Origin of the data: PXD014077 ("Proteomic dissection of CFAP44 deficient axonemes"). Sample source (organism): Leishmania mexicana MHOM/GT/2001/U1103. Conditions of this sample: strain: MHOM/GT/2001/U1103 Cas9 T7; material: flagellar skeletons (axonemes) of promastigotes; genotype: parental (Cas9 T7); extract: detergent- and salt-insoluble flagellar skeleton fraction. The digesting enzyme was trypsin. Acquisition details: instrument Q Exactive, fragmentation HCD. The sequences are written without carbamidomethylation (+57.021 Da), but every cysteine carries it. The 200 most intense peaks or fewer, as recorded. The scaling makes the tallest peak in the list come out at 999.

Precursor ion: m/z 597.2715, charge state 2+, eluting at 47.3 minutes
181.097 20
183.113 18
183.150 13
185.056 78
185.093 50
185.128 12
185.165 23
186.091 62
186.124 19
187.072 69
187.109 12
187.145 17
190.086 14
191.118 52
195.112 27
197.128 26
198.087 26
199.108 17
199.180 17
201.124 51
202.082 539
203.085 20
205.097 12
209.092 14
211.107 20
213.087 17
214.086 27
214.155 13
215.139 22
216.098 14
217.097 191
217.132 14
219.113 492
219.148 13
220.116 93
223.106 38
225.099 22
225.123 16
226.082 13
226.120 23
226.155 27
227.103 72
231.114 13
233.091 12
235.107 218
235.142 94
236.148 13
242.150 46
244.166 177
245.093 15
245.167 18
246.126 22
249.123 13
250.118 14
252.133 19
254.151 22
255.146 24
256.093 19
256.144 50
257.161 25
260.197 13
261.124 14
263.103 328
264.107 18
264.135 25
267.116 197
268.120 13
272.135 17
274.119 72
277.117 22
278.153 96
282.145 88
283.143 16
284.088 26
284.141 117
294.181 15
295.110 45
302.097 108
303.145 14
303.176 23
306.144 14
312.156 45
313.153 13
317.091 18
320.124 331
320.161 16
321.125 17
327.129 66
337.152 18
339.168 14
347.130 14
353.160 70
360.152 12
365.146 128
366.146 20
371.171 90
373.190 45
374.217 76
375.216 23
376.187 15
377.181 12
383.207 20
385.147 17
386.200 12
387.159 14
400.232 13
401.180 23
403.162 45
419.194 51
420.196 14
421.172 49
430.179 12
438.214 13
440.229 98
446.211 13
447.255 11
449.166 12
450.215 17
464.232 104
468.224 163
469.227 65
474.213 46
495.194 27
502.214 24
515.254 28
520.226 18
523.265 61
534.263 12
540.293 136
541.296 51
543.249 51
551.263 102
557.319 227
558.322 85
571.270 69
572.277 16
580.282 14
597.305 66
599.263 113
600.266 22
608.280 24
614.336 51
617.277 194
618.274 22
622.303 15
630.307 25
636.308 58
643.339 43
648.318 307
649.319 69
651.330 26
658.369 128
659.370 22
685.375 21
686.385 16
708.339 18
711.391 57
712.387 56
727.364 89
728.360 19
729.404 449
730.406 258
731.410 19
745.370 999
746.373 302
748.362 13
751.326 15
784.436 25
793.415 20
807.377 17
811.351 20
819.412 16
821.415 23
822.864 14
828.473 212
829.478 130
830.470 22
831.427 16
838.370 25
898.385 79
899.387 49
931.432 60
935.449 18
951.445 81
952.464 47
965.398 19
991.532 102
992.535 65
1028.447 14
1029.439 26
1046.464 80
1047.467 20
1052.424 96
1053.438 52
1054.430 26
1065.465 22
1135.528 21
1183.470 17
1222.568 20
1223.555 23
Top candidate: FN[Deamidated]GEPPSWMK
Posterior probability: 99%
Could also be: none found
Formula: C55H76N12O16S; Explained intensity: 34%; Cleavages seen: 8 of 9; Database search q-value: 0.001; Protein match: Cytochrome c oxidase subunit IV (LMXM_12_0670, E9ANZ4); Protein's organism: Leishmania mexicana; Observed mass: 1192.528 Da; Residues the ladder does not order: M9-K10
Annotated peaks:
- 235.107: a2+
- 245.093: b2-H2O+
- 261.124: y2-NH3+
- 263.103: b2+
- 264.107: b2+ iso1
- 264.135: internal-PPS-H2O
- 278.153: y2+
- 282.145: internal-PPS
- 284.088: internal-N[Deamidated]GE-H2O
- 302.097: internal-N[Deamidated]GE
- 320.124: b3+
- 321.125: b3+ iso1
- 353.160: internal-PSW-H2O
- 371.171: internal-PSW
- 373.190: y6++
- 421.172: a4+
- 449.166: b4+
- 464.232: y3+
- 468.224: internal-PPSW
- 469.227: internal-PPSW iso1
- 502.214: internal-PSWM
- 551.263: y4+
- 599.263: internal-PPSWM
- 600.266: internal-PPSWM iso1
- 630.307: y5-H2O+
- 648.318: y5+
- 649.319: y5+ iso1
- 727.364: y6-H2O+
- 745.370: y6+
- 746.373: y6+ iso1
- 931.432: y8+
- 1028.447: y9-H2O+
- 1029.439: y9-NH3+
- 1046.464: y9+
- 1047.467: y9+ iso1